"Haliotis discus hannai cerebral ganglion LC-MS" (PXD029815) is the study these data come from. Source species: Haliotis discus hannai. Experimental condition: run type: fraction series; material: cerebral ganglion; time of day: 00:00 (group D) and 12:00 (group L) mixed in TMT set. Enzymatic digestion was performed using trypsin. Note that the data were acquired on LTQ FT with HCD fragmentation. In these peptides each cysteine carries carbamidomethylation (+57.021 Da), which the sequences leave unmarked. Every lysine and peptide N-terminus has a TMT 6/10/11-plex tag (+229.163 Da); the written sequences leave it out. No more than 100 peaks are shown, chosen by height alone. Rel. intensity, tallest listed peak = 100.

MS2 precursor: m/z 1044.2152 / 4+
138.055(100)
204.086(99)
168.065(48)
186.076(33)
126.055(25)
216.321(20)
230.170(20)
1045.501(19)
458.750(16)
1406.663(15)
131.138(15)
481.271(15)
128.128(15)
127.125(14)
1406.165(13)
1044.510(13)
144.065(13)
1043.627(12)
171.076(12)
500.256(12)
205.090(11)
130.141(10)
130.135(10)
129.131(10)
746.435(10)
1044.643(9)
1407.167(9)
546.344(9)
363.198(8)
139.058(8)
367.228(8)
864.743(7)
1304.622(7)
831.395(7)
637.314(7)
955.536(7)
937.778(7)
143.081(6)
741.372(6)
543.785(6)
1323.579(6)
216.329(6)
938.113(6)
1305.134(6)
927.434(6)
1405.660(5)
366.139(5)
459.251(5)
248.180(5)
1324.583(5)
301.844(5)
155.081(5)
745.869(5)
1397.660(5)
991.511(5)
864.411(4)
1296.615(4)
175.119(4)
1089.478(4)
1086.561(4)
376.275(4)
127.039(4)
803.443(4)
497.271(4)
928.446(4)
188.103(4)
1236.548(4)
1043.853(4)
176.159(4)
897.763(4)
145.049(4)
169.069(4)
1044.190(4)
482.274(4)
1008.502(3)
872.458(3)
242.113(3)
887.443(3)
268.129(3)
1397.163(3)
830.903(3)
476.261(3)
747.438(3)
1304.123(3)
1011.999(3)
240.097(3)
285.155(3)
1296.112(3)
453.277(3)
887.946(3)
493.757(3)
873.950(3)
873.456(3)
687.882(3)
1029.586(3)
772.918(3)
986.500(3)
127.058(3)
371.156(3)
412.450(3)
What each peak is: 127.13 is reporter, 128.13 is reporter, 129.13 is reporter, 130.14 is reporter, 130.14 is reporter, 131.14 is reporter, 138.06 is ox HexNAc fragment, 139.06 is ox HexNAc fragment isotope, 144.07 is ox HexNAc fragment, 168.07 is ox HexNAc-2H2O, 169.07 is ox HexNAc-2H2O isotope, 175.12 is y1, 186.08 is ox HexNAc-H2O, 204.09 is ox HexNAc, 205.09 is ox HexNAc isotope, 230.17 is cleaved tag, 363.20 is y3, 366.14 is ox HexHexNAc, 367.23 is b1, 453.28 is a2, 481.27 is b2, 482.27 is b2 isotope, 493.76 is b6 2+, 500.26 is y4, 637.31 is y5, 831.40 is y7, 872.46 is b5, 873.46 is b5 isotope, 986.50 is b6, 1089.48 is y9, 1236.55 is y10, 1304.12 is Y0 2+, 1304.62 is Y0 2+ isotope, 1305.13 is Y0 2+ 2nd isotope, 1323.58 is y11, 1324.58 is y11 isotope, 1405.66 is Y1 2+, 1406.17 is Y1 2+ isotope, 1406.66 is Y1 2+ 2nd isotope, 1407.17 is Y1 2+ 3rd isotope
Putative peptide: HNPFFNANISFEEGHHHTSR with an N-glycan of about 1566 Da, composition not settled, taking the precursor as the M+1 isotope peak
Probability correct: 90%